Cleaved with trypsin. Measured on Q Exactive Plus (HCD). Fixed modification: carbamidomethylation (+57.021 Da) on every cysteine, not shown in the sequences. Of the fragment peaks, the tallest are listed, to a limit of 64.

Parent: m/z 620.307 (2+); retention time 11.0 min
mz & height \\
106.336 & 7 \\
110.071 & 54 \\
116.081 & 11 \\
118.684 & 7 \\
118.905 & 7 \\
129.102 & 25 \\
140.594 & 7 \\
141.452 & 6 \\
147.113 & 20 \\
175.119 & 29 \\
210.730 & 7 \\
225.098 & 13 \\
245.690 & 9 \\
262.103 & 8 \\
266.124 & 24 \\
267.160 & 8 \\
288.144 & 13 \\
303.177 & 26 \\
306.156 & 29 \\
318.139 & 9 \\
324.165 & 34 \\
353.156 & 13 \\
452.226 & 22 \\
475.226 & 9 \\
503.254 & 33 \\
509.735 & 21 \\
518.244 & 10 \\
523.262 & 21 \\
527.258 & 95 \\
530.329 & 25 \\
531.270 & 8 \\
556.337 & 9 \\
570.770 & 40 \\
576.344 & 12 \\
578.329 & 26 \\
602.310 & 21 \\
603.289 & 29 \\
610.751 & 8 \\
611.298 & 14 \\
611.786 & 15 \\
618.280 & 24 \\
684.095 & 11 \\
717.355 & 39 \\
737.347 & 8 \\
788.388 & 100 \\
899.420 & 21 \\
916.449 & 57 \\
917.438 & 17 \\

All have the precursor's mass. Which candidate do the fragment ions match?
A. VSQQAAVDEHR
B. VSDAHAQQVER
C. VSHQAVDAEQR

Candidate C: VSHQAVDAEQR.

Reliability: 0.99
Marked peaks: y7 (788.388) | y9++ (527.258) | y8 (916.449) | H immonium (110.071) | y10++ (570.770) | y6 (717.355) | b3 (324.165) | y4 (503.254) | b3-H2O (306.156) | y1 (175.119) | y2 (303.177) | y5 (618.280) | internal-HQ (266.124) | b4 (452.226) | y8-NH3 (899.420) | b5 (523.262) | p-NH3++ (611.786) | p-H2O++ (611.298) | internal-SH (225.098) | internal-SHQ (353.156) | y9-H2O++ (518.244) | b7 (737.347)